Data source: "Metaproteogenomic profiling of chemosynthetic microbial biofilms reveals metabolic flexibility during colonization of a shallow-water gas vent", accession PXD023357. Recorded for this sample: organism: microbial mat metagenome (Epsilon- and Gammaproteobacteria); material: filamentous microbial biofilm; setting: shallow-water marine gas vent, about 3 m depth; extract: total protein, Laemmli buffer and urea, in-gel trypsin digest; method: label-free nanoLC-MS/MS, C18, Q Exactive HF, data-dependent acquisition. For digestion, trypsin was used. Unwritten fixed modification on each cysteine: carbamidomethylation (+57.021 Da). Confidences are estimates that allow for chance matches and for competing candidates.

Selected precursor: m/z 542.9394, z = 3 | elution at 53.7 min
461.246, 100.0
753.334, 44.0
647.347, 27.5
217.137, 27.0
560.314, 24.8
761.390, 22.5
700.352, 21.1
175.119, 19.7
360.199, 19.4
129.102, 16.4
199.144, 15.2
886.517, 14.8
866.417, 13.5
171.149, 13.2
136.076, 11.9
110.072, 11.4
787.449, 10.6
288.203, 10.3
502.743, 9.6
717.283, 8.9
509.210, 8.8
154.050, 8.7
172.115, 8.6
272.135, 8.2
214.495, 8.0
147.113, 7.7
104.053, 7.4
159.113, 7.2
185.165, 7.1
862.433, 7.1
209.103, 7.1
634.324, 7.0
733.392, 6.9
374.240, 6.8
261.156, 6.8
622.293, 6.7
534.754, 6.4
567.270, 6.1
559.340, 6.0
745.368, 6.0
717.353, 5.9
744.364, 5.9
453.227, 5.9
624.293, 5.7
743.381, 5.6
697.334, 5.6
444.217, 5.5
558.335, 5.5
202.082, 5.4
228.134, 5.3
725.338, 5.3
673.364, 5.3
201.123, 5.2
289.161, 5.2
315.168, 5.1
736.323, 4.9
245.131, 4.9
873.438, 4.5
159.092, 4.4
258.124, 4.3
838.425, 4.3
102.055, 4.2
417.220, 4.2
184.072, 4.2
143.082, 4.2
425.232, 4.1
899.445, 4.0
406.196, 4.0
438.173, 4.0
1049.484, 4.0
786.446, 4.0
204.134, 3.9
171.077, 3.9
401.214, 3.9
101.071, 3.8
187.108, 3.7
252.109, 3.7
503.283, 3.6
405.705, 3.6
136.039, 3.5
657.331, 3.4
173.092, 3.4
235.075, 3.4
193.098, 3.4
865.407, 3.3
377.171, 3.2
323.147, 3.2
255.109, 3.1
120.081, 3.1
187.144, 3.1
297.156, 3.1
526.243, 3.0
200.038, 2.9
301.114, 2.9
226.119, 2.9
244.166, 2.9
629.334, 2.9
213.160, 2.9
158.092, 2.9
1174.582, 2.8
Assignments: 175.119 -> y1 +R, 289.161 -> y2 +N, 360.199 -> y3 +A, 461.246 -> y4 +T, 560.314 -> y5 +V, 647.347 -> y6 +S, 761.390 -> y7 +N, 1174.582 -> y11, 245.131 -> b2 +MI, 453.227 -> b4 +AH, 567.270 -> b5 +N, 624.293 -> b6 +G, 753.334 -> b7 +E, 377.171 -> b7(2+), 866.417 -> b8 +I, 158.092 -> y1-NH3, 272.135 -> y2-NH3, 444.217 -> y4-NH3, 629.334 -> y6-H2O, 315.168 -> y6-H2O(2+), 743.381 -> y7-H2O, 744.364 -> y7-NH3, 1049.484 -> b10-H2O, 217.137 -> a2, 425.232 -> a4, 725.338 -> a7, 838.425 -> a8, 159.113 -> internal SV-CO, 173.092 -> internal TA, 184.072 -> internal NS-H2O, 187.108 -> internal SV, 201.123 -> internal VT, 202.082 -> internal NS, 209.103 -> internal AH, 228.134 -> internal IN, 252.109 -> internal HN, 301.114 -> internal NGE, 323.147 -> internal AHN, 438.173 -> internal HNGE, 102.055 -> imm(E), 104.053 -> imm(M), 110.072 -> imm(H)
Assignment: MIAHNGEINSVTANR
How sure: 0.99
Mods: none; Formula: C66H111N23O23S; Calculated monoisotopic mass: 1625.7944 Da; Neutral mass: 1625.796 Da; Residues whose order the peaks leave open: M1-I2, A3-H4